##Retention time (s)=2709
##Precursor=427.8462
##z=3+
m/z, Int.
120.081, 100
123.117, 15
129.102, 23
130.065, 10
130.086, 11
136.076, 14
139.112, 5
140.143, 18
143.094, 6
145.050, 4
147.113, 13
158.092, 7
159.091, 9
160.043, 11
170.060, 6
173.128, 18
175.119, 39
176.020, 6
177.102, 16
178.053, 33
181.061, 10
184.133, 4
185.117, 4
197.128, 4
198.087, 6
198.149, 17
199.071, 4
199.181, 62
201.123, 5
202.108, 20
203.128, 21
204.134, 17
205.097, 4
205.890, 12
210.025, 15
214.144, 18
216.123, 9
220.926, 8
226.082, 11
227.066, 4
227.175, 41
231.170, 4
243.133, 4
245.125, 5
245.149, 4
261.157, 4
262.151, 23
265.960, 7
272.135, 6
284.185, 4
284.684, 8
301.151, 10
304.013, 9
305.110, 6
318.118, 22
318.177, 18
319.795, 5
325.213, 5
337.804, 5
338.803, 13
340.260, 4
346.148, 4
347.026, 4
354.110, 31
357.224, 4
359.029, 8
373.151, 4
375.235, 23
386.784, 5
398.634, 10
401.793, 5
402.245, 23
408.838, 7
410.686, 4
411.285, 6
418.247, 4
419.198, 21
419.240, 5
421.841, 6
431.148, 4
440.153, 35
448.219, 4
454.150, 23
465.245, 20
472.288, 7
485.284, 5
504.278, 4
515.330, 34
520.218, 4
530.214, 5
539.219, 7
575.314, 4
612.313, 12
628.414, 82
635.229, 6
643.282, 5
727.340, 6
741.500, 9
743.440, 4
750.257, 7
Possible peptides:
1. GFWYDAEISR with a calcium ion in place of two protons (+37.947 Da); the site is not settled, leaning
Annotated peaks:
120.081 immonium F
136.076 immonium Y
158.092 y1-17
159.091 immonium W
175.119 y1
177.102 a2
205.097 b2
245.125 y2-17
262.151 y2
357.224 y3-18
375.235 y3
408.838 y9^3
421.841 precursor-18^3
504.278 y4
530.214 y8-18^2
539.219 y8^2
575.314 y5

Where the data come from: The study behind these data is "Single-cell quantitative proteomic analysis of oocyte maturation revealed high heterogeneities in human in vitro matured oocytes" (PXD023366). The material is from Homo sapiens. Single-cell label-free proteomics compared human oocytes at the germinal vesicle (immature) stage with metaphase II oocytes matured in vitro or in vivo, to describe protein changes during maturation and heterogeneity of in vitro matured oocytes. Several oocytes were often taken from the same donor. Digestion enzyme: trypsin. Instrument: Q Exactive HF (fragmentation by HCD).